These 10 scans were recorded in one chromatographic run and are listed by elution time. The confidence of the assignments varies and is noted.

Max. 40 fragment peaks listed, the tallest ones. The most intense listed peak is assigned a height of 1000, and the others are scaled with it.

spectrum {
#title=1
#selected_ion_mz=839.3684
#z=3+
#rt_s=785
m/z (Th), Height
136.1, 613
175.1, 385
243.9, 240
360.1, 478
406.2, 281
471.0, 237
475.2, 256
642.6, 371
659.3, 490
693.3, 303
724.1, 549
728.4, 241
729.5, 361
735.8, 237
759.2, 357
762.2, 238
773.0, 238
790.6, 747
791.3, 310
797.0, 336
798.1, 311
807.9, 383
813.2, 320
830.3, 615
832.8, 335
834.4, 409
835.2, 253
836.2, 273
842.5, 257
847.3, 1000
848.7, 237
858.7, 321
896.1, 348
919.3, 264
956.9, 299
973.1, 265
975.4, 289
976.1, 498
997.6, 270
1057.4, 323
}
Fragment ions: y1 (175.1); y3 (360.1); y4 (475.2); y6 (659.3); y8 (847.3); y10 (975.4); y15^2 (759.2); y19^2 (956.9); y21^2 (1057.4); y23^3 (773.0); b15-H2O^2 (762.2)
Proposed sequence: ISSDSDAEHGGQDNQGASTLADANR (90%)
Order not shown by the fragments: I1-S2, S3-D4, S5-D6, A7-G10, G11-Q15, G16-A17, S18-T19, L20-A21, A23-N24

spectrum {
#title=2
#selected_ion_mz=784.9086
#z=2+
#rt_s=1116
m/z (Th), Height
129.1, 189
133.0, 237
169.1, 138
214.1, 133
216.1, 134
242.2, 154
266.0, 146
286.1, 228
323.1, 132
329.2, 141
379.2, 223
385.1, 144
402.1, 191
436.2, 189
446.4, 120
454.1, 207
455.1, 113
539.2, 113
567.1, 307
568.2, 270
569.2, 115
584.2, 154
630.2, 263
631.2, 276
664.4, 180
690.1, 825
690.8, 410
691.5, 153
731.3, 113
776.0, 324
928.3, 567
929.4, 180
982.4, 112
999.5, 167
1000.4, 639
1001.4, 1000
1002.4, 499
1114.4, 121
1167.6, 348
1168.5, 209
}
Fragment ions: y5 (631.2); y8 (928.3); y9 (999.5); y11 (1167.6); y11^2 (584.2); y12^2 (664.4); b3 (402.1); y1-H2O (129.1); y9-NH3 (982.4); b3-NH3 (385.1); a2 (214.1); b2 or y2-H2O (242.2); p-H2O^2 (776.0); y8 M+1 (929.4); y11 M+1 (1168.5)
Proposed sequence: QLC(cam)PAAPTVEQNIK (90%)
Order not shown by the fragments: Q1-L2, P4-A5, P7-V9, E10-K14

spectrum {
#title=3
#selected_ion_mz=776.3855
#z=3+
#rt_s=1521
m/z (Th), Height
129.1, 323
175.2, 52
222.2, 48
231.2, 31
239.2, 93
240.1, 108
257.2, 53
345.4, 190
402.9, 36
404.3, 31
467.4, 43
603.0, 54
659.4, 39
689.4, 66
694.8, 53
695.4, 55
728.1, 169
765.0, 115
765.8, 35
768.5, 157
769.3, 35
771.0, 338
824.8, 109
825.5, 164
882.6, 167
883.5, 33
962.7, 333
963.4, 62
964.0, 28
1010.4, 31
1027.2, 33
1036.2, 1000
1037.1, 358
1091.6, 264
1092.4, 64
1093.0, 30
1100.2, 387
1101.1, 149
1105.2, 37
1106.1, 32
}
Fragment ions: y1 (175.2); y6 (689.4); y6^2 (345.4); y7^2 (402.9); y8^2 (467.4); y11^2 (603.0); y12^2 (659.4); y13^2 (694.8); y14^2 (768.5); y15^2 (824.8); y16^2 (882.6); y17^2 (962.7); y18^2 (1036.2); y19^2 (1100.2); b2 (257.2); b2^2 (129.1); b3 (404.3); b8 (1010.4); y18-H2O^2 (1027.2); b2-H2O (239.2); b2-NH3 (240.1); y19-H2O^3 or y19-NH3^3 (728.1)
Proposed sequence: KQFC(cam)DLFALAAEEDTTVGRR (99%)
Order not shown by the fragments: A10-E12, T15-R19

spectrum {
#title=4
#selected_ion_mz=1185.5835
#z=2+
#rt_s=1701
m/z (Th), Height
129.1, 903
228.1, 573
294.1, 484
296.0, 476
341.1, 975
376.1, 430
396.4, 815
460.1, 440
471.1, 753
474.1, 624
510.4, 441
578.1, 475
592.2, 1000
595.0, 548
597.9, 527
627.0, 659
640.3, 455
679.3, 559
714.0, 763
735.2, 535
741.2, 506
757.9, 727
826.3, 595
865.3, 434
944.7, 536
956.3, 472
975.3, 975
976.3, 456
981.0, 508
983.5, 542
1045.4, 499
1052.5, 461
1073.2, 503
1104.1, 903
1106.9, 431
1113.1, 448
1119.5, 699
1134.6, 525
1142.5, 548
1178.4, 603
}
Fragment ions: y2 (294.1); y5 (592.2); y6 (679.3); y7 (826.3); b2 (228.1); b4 (471.1); y1-H2O (129.1); b8-H2O (956.3)
Proposed sequence: VKQDPQDYGLADDVFSVQAFK (90%)
Order not shown by the fragments: V1-K2, Q3-D4, P5-V14, V17-A19, F20-K21

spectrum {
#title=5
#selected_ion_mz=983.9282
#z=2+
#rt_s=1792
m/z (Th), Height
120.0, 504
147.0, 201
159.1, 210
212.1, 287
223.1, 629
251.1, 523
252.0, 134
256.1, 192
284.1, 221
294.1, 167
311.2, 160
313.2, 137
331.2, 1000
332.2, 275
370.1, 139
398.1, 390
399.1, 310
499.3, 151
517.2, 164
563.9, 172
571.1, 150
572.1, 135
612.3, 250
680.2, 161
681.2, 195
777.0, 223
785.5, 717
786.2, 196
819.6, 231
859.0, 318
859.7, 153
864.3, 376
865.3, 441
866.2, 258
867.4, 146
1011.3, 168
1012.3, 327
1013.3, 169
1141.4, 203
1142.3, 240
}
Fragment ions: y1 (147.0); y3 (331.2); y4 (517.2); y5 (680.2); y13^2 (785.5); y14^2 (859.0); b2 (251.1); b3 (398.1); y3-H2O (313.2); y4-H2O (499.3); a2 (223.1); a3 (370.1); imm(F) (120.0); imm(W) (159.1)
Proposed sequence: SYFPNGTEFEDYWPSK (90%)
Order not shown by the fragments: S1-Y2, P4-D11, P14-S15

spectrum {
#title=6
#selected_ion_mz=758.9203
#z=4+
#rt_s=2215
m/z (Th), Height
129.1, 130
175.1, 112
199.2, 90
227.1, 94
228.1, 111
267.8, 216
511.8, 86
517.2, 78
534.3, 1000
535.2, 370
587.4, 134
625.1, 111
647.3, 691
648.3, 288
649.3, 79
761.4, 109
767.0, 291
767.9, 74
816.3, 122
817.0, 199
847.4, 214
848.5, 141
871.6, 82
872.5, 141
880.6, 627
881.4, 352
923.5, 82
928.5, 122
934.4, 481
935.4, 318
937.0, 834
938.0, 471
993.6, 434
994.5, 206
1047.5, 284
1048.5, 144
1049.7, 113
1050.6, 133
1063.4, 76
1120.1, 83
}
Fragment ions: y1 (175.1); y4 (534.3); y4^2 (267.8); y5 (647.3); y7 (847.4); y8 (934.4); y9 (1047.5); y15^2 (872.5); b2 (228.1); b9 (1063.4); b13^2 (767.0); b13^3 (511.8); b14^2 (816.3); b15^2 (880.6); b16^2 (937.0); b16^3 (625.1); b17^2 (993.6); y4-NH3 (517.2); b15^3 or b10-H2O^2 (587.4); y4 M+1 (535.2); y5 M+1 (648.3); y7 M+1 (848.5); y8 M+1 (935.4); y9 M+1 (1048.5)
Proposed sequence: VKDFC(cam)ANLDKVNQVQIILSSILPYVR (99%)
Order not shown by the fragments: V1-K2, D3-D9, K10-V11, N12-Q13, S20-I21, P23-V25

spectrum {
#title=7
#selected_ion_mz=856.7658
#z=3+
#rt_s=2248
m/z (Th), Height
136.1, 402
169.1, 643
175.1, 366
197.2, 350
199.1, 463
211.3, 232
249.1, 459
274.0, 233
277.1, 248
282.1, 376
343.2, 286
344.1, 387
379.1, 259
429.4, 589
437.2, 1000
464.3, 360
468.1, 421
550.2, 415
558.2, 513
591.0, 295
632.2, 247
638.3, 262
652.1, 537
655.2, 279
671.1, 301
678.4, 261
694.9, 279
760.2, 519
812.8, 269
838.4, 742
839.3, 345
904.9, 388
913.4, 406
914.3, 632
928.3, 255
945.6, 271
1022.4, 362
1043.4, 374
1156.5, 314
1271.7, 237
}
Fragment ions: y1 (175.1); y5 (652.1); y7 (838.4); y11^2 (671.1); y16^2 (904.9); b2 (277.1); b3 (437.2); b4 (550.2); b6 (760.2); b8 (928.3); a2 (249.1); imm(Y) (136.1); y7 M+1 (839.3)
Proposed sequence: YIC(cam)IPLPALVSPNEYSVFQSDR (90%)
Order not shown by the fragments: Y1-I2, P5-L6, P7-A8, L9-S11, P12-Y15, S16-V17, F18-D21

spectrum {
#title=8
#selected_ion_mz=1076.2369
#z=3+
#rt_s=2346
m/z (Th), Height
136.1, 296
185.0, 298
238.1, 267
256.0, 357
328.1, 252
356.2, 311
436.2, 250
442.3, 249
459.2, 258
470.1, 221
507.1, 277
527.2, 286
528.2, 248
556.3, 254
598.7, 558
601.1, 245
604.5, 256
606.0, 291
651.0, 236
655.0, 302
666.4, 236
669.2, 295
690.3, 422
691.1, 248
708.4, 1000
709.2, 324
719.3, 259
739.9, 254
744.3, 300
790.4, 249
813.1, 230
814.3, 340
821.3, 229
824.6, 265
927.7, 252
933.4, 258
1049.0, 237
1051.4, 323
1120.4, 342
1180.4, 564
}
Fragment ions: y6 (708.4); y7 (821.3); y9 (1051.4); y10 (1180.4); y15^2 (824.6); b5 (356.2); b7 (556.3); b8 (669.2); b15^2 (655.0); b16^2 (690.3); b18^2 (790.4); y2-H2O (256.0); a5 (328.1); imm(Y) (136.1); y6 M+1 (709.2)
Proposed sequence: AAGGVSLLGGGLNQLAISPASLVEDDLPYSSVR (90%)
Order not shown by the fragments: A1-V5, S6-L7, G9-L15, I17-S18, P19-V23, P28-R33

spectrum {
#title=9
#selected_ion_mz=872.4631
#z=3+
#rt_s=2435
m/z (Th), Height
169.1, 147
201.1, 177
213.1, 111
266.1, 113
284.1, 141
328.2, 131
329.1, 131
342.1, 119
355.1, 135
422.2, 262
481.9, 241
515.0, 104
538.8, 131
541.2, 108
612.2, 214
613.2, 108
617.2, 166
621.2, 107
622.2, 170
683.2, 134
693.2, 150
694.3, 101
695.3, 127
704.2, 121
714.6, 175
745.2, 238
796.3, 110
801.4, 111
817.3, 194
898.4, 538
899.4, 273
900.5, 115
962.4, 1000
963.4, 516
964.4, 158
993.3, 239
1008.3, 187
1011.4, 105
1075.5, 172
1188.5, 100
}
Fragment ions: y5 (621.2); y8 (962.4); y8^2 (481.9); y9 (1075.5); y10 (1188.5); b2 (213.1); b3 (342.1); b5 (617.2); b7 (745.2); b13^2 (714.6); b9-NH3 (1011.4); y8 M+1 (963.4)
Proposed sequence: LVEQFGAPWAEQAIIPMILVM(ox)SR (75%); LVEQFGAPWAEQAIIPM(ox)ILVMSR (15%)
These differ only in where the modification sits.

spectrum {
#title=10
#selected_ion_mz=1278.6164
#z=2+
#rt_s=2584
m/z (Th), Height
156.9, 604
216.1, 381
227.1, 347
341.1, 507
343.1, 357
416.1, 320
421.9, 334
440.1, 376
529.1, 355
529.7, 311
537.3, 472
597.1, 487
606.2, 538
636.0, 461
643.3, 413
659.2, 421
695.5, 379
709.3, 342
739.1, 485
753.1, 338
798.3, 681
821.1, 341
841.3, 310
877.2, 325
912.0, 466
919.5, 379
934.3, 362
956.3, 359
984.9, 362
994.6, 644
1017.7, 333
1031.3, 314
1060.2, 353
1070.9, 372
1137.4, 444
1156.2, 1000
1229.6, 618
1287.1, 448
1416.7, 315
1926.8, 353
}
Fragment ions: y3 (421.9); y4 (537.3); y6 (798.3); y9 (1156.2); y11 (1416.7); b5 (529.1)
Proposed sequence: SPENTLQSIGLIFNMLNFDC(cam)SR (90%)
Order not shown by the fragments: S1-T5, L6-L11, I12-F13, N14-L16, N17-F18, C20-R22

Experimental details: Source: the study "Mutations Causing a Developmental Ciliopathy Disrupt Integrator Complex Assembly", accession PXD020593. Species listed for the study: Drosophila melanogaster and Homo sapiens. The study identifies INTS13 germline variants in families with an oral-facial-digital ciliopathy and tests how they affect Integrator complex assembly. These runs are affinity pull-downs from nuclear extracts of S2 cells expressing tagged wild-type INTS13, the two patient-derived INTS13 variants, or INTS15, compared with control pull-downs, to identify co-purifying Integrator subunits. Digestion enzyme: trypsin. What were the spectra measured on? Orbitrap Fusion. The fragment scans are low resolution (about ±0.5 m/z).